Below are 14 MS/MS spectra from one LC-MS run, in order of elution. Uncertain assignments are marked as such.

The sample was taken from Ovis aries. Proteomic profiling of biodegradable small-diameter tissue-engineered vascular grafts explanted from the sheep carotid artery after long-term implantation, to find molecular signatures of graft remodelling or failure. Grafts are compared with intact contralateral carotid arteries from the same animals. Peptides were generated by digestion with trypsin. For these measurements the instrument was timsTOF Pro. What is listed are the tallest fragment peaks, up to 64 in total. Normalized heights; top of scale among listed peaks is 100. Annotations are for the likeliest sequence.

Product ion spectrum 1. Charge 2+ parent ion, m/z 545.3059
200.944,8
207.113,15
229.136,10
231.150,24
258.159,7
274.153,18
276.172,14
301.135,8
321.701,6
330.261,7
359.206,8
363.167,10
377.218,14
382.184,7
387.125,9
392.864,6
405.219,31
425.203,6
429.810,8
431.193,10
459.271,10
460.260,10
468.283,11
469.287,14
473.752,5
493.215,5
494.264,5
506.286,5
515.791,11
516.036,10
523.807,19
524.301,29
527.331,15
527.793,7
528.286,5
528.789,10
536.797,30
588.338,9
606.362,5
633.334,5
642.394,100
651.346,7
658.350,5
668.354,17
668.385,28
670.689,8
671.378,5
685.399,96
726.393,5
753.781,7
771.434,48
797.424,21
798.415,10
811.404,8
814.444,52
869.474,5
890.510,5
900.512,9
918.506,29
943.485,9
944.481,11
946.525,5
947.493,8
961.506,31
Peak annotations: y5 = 685.399, y6 = 814.444, b3 = 405.219, y7 = 961.506, prec-NH3++ = 536.797, y5-NH3 = 668.385, y6-NH3 = 797.424, a3 = 377.218, b2 = 276.172, y7-NH3 = 944.481, y4 = 588.338, y7-H2O = 943.485, b2-H2O = 258.159
Candidates:
- KFEPEK(+43.01)LR, probability 0.85
Chemical formula: C49H80N14O14 | Share of listed intensity explained: 36% | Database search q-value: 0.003 | Measured neutral mass: 1088.597 Da

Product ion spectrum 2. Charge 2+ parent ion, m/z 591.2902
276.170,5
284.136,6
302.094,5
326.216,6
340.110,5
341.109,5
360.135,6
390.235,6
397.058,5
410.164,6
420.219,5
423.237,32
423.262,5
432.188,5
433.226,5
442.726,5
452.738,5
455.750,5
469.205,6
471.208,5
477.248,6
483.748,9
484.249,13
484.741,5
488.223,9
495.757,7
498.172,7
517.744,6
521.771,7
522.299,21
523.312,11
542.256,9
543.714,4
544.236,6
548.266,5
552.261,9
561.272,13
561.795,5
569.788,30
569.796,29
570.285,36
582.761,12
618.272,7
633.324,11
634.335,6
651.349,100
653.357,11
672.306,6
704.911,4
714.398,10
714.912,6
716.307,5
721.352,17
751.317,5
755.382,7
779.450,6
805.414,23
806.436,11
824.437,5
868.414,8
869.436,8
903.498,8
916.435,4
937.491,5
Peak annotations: y5 = 651.349, y3 = 423.237, b4 = 360.135, y7++ = 477.248, y2 = 276.170
Candidates:
- GGNMK(+43.01)EVFTR, probability 0.65
- (+43.01)-GGNMKEVFTR, probability 0.25
These differ only in where the modification sits.
Measured neutral mass: 1180.566 Da

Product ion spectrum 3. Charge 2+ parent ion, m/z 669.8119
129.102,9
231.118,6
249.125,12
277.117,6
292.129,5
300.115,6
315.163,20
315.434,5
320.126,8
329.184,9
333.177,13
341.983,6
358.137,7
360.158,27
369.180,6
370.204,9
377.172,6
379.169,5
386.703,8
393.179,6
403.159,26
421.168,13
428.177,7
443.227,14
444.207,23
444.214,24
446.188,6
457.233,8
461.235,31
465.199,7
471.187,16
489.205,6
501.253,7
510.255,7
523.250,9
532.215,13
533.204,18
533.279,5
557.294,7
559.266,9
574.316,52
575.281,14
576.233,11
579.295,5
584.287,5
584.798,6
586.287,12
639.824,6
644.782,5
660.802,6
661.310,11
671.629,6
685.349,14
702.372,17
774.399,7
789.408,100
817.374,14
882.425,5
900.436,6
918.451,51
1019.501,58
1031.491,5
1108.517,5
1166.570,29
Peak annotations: y7 = 789.408, y9 = 1019.501, y5 = 574.316, y8 = 918.451, y4 = 461.235, y10 = 1166.570, b3-H2O = 403.159, y4-NH3 = 444.207, y3-H2O = 315.163, y6 = 702.372, y10-NH3++ = 575.281, y6-NH3 = 685.349, y4-H2O = 443.227, b3 = 421.168, y3 = 333.177, int(FT) = 249.125, int(SQL) = 329.184, y1-H2O = 129.102, b2 = 320.126, y5-NH3 = 557.294, y9++ = 510.255, int(FTES) = 465.199, y9-H2O++ = 501.253, prec-H2O++ = 660.802, y8-H2O = 900.436, int(TESQ) = 446.188, a3 = 393.179, a2 = 292.129
Candidates:
- (+43.01)-EFTESQLQEGK, probability 0.90
Chemical formula: C56H87N15O23 | Share of listed intensity explained: 64% | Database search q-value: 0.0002 | Measured neutral mass: 1337.609 Da

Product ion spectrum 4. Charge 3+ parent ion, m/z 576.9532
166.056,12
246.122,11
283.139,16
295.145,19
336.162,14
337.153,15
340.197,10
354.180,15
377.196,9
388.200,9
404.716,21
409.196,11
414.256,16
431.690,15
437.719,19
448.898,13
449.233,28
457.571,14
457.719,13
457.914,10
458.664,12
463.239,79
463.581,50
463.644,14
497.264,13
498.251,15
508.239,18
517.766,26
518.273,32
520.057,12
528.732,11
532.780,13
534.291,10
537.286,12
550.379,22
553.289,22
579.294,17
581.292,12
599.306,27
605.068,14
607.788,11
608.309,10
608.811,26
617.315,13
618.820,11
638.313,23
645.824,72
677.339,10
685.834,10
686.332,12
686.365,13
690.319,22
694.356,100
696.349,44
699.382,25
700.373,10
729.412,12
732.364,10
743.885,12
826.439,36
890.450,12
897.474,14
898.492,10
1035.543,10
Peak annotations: none
Candidates: none found
Measured neutral mass: 1727.838 Da

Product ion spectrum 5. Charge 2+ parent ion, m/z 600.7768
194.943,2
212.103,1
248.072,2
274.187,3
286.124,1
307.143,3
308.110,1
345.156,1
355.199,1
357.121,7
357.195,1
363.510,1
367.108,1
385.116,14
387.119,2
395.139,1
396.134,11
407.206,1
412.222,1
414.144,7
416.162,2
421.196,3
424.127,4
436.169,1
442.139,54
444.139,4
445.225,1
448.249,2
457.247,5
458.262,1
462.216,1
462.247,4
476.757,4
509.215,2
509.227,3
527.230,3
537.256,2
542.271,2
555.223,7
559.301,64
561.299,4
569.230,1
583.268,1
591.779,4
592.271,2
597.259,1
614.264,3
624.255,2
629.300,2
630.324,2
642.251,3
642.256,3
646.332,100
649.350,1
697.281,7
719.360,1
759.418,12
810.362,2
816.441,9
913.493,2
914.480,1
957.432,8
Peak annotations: y6 = 646.332, y5 = 559.301, b5 = 442.139, b4 = 385.116, y7 = 759.418, y8 = 816.441, b6 = 555.223, a4 = 357.121, a5 = 414.144, y9++ = 457.247, y4 = 462.247, b5-H2O = 424.127, prec-H2O++ = 591.779, y10-H2O++ = 476.757, b7 = 642.256, a7 = 614.264, a6 = 527.230, y2 = 274.187, y9 = 913.493, y5-NH3 = 542.271, y6-NH3 = 629.300, y9-H2O++ = 448.249, prec-NH3++ = 592.271, int(PGLS) = 355.199, int(PGM) = 286.124, y4-NH3 = 445.225, b4-H2O = 367.108, int(GPG) = 212.103
Candidates:
- C(+39.99)SGPGLSPGMVR, probability 0.70
Measured neutral mass: 1199.539 Da

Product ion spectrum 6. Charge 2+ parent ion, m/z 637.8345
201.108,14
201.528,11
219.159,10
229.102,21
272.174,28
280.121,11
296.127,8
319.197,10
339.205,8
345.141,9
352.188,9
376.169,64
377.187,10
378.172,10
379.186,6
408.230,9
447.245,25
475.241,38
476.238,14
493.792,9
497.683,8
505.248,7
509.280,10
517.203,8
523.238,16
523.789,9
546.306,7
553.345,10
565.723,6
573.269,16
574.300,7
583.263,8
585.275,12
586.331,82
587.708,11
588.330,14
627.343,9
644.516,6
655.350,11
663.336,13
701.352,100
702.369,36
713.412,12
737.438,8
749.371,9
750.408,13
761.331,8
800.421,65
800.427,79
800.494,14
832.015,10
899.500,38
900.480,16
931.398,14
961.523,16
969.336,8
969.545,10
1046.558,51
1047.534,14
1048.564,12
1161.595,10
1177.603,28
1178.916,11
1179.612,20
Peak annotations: y6 = 701.352, y5 = 586.331, y7 = 800.427, b3 = 376.169, y9 = 1046.558, b4 = 475.241, y8 = 899.500, y2 = 272.174, y10 = 1177.603, a4 = 447.245, b2 = 229.102, a2 = 201.108, y9++ = 523.789, b5 = 574.300
Candidates:
- PMFVVN(+0.98)TNVPR, probability 0.98
Chemical formula: C57H91N15O16S | Share of listed intensity explained: 49% | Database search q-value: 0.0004 | Measured neutral mass: 1273.654 Da

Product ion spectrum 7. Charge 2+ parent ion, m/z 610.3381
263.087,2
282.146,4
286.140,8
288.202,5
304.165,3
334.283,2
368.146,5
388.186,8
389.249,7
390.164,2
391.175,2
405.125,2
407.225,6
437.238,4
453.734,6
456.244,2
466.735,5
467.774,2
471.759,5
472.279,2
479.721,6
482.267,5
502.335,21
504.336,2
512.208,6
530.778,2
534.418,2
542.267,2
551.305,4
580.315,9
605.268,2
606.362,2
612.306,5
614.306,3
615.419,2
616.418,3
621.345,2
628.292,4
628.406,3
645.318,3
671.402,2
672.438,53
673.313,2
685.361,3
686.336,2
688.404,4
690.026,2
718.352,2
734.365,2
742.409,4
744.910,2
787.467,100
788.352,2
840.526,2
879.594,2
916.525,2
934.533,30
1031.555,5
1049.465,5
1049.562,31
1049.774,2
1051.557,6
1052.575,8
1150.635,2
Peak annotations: y7 = 787.467, y6 = 672.438, y9 = 1049.562, y8 = 934.533, y4 = 502.335, b3 = 286.140, y3 = 389.249, y2 = 288.202, y9-H2O = 1031.555, y5 = 615.419, y8++ = 467.774, y8-H2O = 916.525
Candidates:
- AVDFN(+0.98)GILTIR, probability 0.99
Chemical formula: C55H90N14O17 | Share of listed intensity explained: 60% | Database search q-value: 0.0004 | Measured neutral mass: 1218.662 Da

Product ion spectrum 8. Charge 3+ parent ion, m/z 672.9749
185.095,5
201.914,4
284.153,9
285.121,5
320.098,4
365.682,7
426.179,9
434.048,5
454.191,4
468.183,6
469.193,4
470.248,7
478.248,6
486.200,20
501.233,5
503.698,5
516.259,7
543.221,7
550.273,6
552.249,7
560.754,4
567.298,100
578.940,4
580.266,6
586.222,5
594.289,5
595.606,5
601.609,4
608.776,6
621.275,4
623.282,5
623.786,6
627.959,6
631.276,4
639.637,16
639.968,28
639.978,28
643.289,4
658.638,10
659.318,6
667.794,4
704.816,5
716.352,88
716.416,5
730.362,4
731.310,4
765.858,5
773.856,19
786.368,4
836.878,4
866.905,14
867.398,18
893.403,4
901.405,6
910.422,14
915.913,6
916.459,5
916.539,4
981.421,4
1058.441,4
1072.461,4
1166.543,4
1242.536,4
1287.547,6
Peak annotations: y5 = 567.298, y11++ = 716.352, y15+++ isotope = 639.968, int(PSWD) = 486.200, y12++ = 773.856, y15+++ = 639.637, y14++ = 910.422, y13++ = 866.905, y5++ = 284.153, int(DPFR) = 516.259, y4 = 470.248, y6++ = 365.682, y14-H2O++ = 901.405, b10 = 1287.547, y5-NH3 = 550.273, y10-NH3++ = 659.318, b3 = 285.121, y7 = 916.459, y9++ = 594.289, b5 = 586.222, int(RDWY) = 621.275, y6 = 730.362
Candidates:
- (+43.01)-GPSWDPFRDWYPAHSR, probability 0.80
Measured neutral mass: 2015.903 Da

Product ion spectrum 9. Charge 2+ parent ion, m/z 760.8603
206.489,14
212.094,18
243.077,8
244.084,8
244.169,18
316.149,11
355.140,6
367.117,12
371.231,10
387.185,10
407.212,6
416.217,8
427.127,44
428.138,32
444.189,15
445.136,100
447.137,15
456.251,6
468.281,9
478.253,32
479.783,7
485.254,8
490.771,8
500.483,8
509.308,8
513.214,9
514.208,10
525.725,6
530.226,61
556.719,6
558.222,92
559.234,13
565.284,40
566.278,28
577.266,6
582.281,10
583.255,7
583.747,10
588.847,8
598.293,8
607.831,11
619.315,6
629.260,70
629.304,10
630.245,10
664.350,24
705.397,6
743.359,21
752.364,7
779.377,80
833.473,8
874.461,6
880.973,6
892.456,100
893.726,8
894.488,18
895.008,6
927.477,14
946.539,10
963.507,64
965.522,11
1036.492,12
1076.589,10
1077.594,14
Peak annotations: b4 = 445.136, y8 = 892.456, b5 = 558.222, y7 = 779.377, b6 = 629.260, y9 = 963.507, a5 = 530.226, b4-H2O = 427.127, y5 = 565.284, y4 = 478.253, y6 = 664.350, int(SDL) = 316.149, int(SDLA) = 387.185, y10 = 1076.589, b2 = 243.077, y8-H2O = 874.461
Candidates:
- C(+39.99)VSDLALDVSTTEK, probability 0.70
Measured neutral mass: 1519.706 Da

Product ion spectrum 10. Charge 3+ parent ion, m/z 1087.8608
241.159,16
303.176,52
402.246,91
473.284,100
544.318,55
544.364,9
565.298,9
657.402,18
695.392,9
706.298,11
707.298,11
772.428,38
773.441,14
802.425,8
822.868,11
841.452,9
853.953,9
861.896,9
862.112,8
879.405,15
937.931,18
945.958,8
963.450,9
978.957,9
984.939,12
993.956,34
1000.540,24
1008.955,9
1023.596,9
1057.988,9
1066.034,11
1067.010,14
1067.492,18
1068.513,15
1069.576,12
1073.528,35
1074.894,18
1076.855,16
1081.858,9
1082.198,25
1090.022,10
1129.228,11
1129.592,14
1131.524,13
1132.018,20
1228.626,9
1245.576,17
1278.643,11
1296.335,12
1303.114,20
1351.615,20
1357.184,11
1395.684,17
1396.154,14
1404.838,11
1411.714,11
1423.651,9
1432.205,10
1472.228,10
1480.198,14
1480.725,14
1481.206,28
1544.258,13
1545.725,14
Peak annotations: y4 = 473.284, y3 = 402.246, y5 = 544.318, y2 = 303.176, y7 = 772.428, prec-NH3+++ = 1082.198, y9 = 1000.540, b20++ isotope = 1132.018, b23++ = 1303.114, y6 = 657.402, b22++ = 1245.576, b16++ = 879.405, b19++ = 1067.010, b27++ = 1480.198, y10 = 1129.592, b28++ = 1544.258, b20++ = 1131.524, b18-NH3++ = 984.939, y22++ = 1278.643, b7 = 706.298, y10++ = 565.298, prec-H2O+++ = 1081.858, b19-H2O++ = 1057.988, y14++ = 802.425
Candidates:
- AAEDYGVTKTDMFQTVDLFEGK(+43.01)DLAAVQR, probability 0.40
Measured neutral mass: 3260.561 Da

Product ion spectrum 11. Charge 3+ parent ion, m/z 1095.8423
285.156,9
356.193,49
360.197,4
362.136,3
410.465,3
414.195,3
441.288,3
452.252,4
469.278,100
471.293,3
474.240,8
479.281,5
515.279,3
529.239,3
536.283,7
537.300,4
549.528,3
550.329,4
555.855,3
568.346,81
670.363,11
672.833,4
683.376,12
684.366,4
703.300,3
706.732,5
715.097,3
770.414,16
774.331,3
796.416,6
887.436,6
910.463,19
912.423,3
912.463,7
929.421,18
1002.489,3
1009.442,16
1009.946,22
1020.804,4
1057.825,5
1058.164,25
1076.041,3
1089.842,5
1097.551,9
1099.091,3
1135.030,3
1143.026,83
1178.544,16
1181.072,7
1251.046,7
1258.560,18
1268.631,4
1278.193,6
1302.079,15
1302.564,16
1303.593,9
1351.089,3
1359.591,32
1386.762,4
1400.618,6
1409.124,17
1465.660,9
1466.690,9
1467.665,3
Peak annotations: b5 = 469.278, y20++ = 1143.026, b6 = 568.346, b4 = 356.193, y24++ = 1359.591, y17++ isotope = 1009.946, y22++ = 1258.560, y25++ = 1409.124, y17++ = 1009.442, y21++ = 1178.544, y23++ = 1302.079, b7 = 683.376, y6 = 670.363, y26++ = 1465.660, b3 = 285.156, y4 = 474.240, y10++ = 536.283, y25-NH3++ = 1400.618, y29+++ = 1057.825, prec-H2O+++ = 1089.842, b13 = 1268.631, y3 = 360.197, y12++ = 672.833, b9-H2O = 912.423
Candidates:
- (+43.01)-ALGALVDSC(+57.02)APGLC(+57.02)PDWDSWDASKPVNNAR, probability 0.90
Chemical formula: C140H213N41O47S2 | Share of listed intensity explained: 68% | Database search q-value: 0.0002 | Measured neutral mass: 3284.505 Da

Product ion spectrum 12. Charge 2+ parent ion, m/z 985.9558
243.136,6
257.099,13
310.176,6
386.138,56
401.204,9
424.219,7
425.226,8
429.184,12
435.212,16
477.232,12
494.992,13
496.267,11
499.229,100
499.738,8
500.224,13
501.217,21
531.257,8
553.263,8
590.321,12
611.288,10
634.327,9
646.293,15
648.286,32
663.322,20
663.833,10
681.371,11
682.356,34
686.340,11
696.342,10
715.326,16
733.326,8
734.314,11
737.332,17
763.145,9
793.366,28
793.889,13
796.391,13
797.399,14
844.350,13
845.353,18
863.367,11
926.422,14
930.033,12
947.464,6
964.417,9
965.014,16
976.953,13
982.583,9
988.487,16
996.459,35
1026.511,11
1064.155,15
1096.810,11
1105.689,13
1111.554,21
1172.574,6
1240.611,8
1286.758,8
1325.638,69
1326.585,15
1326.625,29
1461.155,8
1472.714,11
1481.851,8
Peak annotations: b4 = 499.229, y11 = 1325.638, b3 = 386.138, y8 = 996.459, y11++ = 663.322, b6-H2O = 715.326, b5 = 646.293, b2 = 257.099, y6 = 796.391, b7-H2O = 844.350, prec-H2O++ = 976.953, y12 = 1472.714, y10-NH3++ = 611.288, int(SELA) = 401.204, b6 = 733.326, y4 = 553.263, y3 = 424.219, y2 = 310.176
Candidates:
- C(+39.99)LELFSELAEDKENYK, probability 0.75
Measured neutral mass: 1969.897 Da

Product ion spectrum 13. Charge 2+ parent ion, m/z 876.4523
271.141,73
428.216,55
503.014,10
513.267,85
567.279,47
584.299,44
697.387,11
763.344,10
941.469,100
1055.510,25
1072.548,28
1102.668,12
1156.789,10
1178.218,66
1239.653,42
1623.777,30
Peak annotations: y9 = 941.469, b4 = 513.267, b2 = 271.141, int(NLEA) = 428.216, b5-NH3 = 567.279, b5 = 584.299, y12 = 1239.653, y10 = 1055.510, b6 = 697.387
Candidates:
- (+43.01)-LNLEAINYLAAGGDFK, probability 0.40
Measured neutral mass: 1750.890 Da

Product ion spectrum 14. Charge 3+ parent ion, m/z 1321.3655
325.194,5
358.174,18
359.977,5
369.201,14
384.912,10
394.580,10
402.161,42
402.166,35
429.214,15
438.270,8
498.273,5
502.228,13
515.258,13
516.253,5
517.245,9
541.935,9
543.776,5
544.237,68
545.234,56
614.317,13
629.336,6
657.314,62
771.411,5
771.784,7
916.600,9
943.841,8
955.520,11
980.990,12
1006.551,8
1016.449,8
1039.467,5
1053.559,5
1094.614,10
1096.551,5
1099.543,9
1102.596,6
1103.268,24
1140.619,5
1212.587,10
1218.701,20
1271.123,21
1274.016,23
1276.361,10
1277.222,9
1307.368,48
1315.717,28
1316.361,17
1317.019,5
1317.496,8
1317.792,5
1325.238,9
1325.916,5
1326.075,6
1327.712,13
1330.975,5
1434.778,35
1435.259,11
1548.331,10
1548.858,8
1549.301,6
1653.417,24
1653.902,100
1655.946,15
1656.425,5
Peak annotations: b6 = 544.237, b7 = 657.314, y26++ = 1434.778, prec-NH3+++ = 1315.717, y30++ = 1653.417, y36+++ = 1274.016, y22++ = 1218.701, b4 = 358.174, b5 = 429.214, y11-NH3 = 1327.712, y28++ = 1548.331, y10++ = 629.336, y19-NH3++ = 1053.559
Candidates:
- (+43.01)-VGSAADIPINISETDLSLLTATVVPPSGREEPC(+57.02)LLKR, probability 0.35
Measured neutral mass: 3961.075 Da